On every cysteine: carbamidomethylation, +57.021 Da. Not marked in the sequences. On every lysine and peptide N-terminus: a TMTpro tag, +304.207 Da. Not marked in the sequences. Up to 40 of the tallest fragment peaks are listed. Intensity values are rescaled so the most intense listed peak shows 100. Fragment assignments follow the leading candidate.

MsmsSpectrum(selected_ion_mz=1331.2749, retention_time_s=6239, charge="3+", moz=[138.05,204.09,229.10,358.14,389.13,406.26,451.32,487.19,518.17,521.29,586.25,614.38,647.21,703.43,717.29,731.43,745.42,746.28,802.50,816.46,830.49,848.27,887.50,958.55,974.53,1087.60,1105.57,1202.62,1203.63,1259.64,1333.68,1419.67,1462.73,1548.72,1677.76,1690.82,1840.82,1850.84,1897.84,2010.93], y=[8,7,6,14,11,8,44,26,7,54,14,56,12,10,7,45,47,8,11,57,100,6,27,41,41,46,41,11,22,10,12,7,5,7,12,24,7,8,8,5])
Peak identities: [(229.10, "int(PM)"), (358.14, "int(PME)"), (389.13, "int(MCP)"), (406.26, "b1"), (451.32, "y1"), (487.19, "int(PMEE)"), (518.17, "int(CPME)"), (521.29, "b2"), (586.25, "int(PMEEV)"), (614.38, "y2"), (703.43, "a4"), (717.29, "int(PMEEVM)"), (731.43, "b4"), (745.42, "y3"), (802.50, "a5"), (816.46, "y4"), (830.49, "b5"), (887.50, "y5"), (958.55, "b6"), (974.53, "y6"), (1087.60, "b7"), (1105.57, "y7"), (1202.62, "b8"), (1259.64, "b9"), (1333.68, "y9"), (1419.67, "b10"), (1462.73, "y10"), (1548.72, "b11"), (1677.76, "b12"), (1690.82, "y12"), (1840.82, "b13"), (1850.84, "y13"), (1897.84, "b14"), (2010.93, "b15")]
Call: TDPLVQEN[Deamidated]GCEEYGIMCPMEEVMSAAMYK - secure, 99%
Mods: deamidation on N8 | Chemical formula: C157[13C]14H269N35[15N]4O57S6 | Error: +0.1 ppm | Matched intensity: 93% | Bonds covered: 25 of 28 | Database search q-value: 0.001 | Source protein: Oxidation resistance protein 1 (Oxr1, Q4V8B0) | Protein positions: 240-268 | Residues whose order the peaks leave open: P3-L4, P18-M19, E21-V22

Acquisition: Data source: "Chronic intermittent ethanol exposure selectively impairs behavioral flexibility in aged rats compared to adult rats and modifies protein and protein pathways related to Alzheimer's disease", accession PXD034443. Sample from Rattus norvegicus. Sample conditions: material: hippocampus; time: aged (70 weeks old at start); tmt mix: ethanol gavage and water gavage rats; fraction: 19. Digestion was done with trypsin. The mass spectrometer used for acquisition was Q Exactive HF.